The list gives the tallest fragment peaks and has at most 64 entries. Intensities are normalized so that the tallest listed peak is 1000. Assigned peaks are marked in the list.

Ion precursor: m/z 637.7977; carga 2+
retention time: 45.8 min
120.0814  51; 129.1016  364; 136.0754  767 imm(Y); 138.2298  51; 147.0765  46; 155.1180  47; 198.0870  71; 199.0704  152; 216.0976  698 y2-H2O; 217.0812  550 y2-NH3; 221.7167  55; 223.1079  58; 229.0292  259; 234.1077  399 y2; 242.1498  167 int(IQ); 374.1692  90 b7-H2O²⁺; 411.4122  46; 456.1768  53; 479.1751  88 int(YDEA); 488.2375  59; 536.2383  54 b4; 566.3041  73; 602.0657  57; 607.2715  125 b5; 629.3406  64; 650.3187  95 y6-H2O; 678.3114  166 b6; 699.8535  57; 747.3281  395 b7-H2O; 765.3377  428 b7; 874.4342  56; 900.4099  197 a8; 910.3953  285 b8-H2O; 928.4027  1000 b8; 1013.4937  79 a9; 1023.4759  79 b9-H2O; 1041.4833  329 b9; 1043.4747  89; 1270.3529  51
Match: KYDEAASYIQS [firm, 99%]
Elemental formula: C56H83N13O21
Bonds covered: 6 of 10
Protein match: Guanine nucleotide-binding protein G(i) subunit alpha-2 (GNAI2, P04899)
Protein positions: 296-306
Species: Homo sapiens

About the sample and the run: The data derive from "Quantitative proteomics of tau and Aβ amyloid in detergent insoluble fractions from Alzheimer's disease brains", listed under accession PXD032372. Sample organism: Homo sapiens. Sample conditions: material: frontal cortex; clinical group: Alzheimer's disease. The proteins had been digested by Lys-N. Peptides were fragmented with HCD and the spectra were recorded on Orbitrap Eclipse.